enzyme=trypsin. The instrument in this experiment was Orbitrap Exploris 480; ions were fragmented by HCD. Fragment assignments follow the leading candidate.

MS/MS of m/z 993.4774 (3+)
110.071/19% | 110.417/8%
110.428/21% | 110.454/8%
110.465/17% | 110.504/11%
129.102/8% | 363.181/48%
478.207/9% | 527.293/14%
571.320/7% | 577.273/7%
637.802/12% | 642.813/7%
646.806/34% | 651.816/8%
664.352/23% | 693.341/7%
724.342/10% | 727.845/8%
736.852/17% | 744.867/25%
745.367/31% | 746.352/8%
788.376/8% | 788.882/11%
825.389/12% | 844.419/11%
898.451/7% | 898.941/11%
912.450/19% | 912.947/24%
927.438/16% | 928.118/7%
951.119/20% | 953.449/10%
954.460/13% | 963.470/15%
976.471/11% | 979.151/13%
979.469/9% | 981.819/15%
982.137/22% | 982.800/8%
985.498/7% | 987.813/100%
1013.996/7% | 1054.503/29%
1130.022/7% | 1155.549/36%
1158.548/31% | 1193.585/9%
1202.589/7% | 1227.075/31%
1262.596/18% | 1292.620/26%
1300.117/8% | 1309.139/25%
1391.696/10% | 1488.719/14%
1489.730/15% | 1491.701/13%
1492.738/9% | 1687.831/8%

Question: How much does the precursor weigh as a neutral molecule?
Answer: A neutral mass of 2977.410 Da follows from (m/z − 1.00728) × 3.

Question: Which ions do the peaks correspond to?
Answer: y3 (363.18); y4 (478.21); y5 (577.27); y6 (724.34); y7 (825.39); y8 (953.45); y9 (1054.50); y10 (1155.55); y11 (1292.62); y11(2+) (646.81); y13 (1488.72); y13(2+) (744.87); y14(2+) (788.38); b6 (527.29); b7 (664.35); b13(2+) (651.82); b18(2+) (912.45); y11-H2O(2+) (637.80); b13-H2O(2+) (642.81); b14-H2O(2+) (693.34); b15-H2O(2+) (736.85); b19-NH3(2+) (954.46); b25-NH3(2+) (1300.12); precursor-NH3(3+) (987.81); immonium H (110.07); y13(2+) 13C (745.37); y14(2+) 13C (788.88); b18(2+) 13C (912.95); y13 13C (1489.73)

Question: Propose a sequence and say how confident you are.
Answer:
1. KAGAQAHGTICYTTSPVHTTQTFVDMGR (0.99)

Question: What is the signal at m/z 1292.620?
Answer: The peak at m/z 1292.620 belongs to y11, i.e. the last 11 residues (HTTQTFVDMGR), charge 1+.

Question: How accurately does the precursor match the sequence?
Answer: m/z calculated: 993.4798. Resulting error: -2.4 ppm.